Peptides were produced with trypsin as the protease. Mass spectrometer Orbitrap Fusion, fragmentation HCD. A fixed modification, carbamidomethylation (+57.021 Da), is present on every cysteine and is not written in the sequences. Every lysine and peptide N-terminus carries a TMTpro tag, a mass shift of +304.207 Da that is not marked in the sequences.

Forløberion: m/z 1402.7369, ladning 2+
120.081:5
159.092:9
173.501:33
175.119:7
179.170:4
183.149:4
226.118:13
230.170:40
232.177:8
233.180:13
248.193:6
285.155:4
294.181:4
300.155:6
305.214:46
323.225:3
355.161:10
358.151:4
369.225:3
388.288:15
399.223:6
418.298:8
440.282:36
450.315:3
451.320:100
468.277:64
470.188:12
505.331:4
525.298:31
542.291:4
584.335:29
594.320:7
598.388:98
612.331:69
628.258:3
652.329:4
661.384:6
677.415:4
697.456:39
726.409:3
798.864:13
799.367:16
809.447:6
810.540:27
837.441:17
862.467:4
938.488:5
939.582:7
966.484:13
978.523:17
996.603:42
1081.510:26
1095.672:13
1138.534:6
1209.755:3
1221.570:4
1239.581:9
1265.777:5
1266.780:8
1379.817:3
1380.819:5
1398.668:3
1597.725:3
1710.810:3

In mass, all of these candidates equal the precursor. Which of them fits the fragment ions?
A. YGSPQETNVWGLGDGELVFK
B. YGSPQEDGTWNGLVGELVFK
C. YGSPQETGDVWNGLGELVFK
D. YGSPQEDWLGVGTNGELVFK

B
Matched b and y fragment ions: 11 for A, 17 for B, 12 for C and 12 for D.

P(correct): 99%
Ions assigned: y1 = 451.32; y2 = 598.39; y3 = 697.46; y4 = 810.54; y5 = 939.58; y6 = 996.60; y7 = 1095.67; y9 = 1265.78; y10 = 1379.82; b1 = 468.28; b2 = 525.30; b3 = 612.33; b5 = 837.44; b6 = 966.48; b7 = 1081.51; b8 = 1138.53; b9 = 1239.58; b3-H2O = 594.32; b9-H2O = 1221.57; a1 = 440.28; a3 = 584.34; a5 = 809.45; a6 = 938.49; internal-PQ = 226.12; internal-NGL = 285.16; internal-GEL = 300.16; internal-PQE = 355.16; internal-WNG = 358.15; internal-LVGE = 399.22; internal-PQED = 470.19; internal-PQEDGT = 628.26; imm. F = 120.08; imm. W = 159.09; intact tag = 305.21; y10 isotope = 1380.82